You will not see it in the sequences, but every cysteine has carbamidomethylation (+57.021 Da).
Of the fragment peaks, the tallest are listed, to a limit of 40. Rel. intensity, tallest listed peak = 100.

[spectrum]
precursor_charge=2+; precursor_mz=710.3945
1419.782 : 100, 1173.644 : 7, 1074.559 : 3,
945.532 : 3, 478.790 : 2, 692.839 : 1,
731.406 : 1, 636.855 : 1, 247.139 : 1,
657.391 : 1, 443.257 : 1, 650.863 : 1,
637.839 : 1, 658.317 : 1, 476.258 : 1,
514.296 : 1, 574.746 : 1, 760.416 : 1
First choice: FVVEK(+86.04)AEQQKK - 0.40
Observed mass: 1418.774 Da
Peaks accounted for:
247.139  b2
514.296  y4-NH3
636.855  y10++
731.406  y6
760.416  b6
945.532  y7
1074.559  y8
1173.644  y9
1419.782  prec

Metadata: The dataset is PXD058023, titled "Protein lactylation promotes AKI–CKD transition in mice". The sample was taken from Mus musculus. Sample details: material: kidney. Proteolysis: trypsin. These spectra were measured on timsTOF Pro. The peak lists were processed by MaxQuant, which moves fragments of known charge to their 1+ m/z.